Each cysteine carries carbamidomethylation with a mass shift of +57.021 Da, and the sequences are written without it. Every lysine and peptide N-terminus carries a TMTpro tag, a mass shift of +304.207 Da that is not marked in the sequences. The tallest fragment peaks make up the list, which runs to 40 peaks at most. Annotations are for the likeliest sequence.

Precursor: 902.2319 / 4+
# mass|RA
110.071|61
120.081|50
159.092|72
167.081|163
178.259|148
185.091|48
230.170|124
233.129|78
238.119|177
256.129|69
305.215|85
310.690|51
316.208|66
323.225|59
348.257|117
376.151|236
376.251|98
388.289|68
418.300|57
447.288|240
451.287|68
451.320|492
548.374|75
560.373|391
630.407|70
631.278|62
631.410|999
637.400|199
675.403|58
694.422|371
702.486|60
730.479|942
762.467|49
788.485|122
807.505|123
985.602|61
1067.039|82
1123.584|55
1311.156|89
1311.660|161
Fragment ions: 120.081 (Imm-F); 159.092 (Imm-W); 167.081 (int PS-H2O); 185.091 (int PS); 238.119 (int PSA-H2O); 256.129 (int PSA); 305.215 (intact tag); 310.690 (y2-NH3++); 348.257 (a1); 376.151 (int PYD); 376.251 (b1); 447.288 (b2); 451.320 (y1); 560.373 (b3); 631.410 (b4); 637.400 (y2); 694.422 (y3); 702.486 (a5); 730.479 (b5); 807.505 (y4); 985.602 (b8); 1067.039 (y15++); 1123.584 (y16++); 1311.156 (y19++); 1311.660 (y19++ iso1)
Candidate peptides:
#1 AAIAVPSAPYDITCLESFRDSMVLGWK: probable
PTMs: only the fixed ones
Molecular formula: C151[13C]14H259N35[15N]4O46S2
Calculated mass: 3604.8919 Da
Error: +1.8 ppm
Intensity explained: 82%
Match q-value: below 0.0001
Precursor neutral mass: 3604.898 Da

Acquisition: Species sampled: Mus musculus. Sample details: material: heart. The protein sample was treated with trypsin for digestion. Acquired on Orbitrap Fusion Lumos with HCD.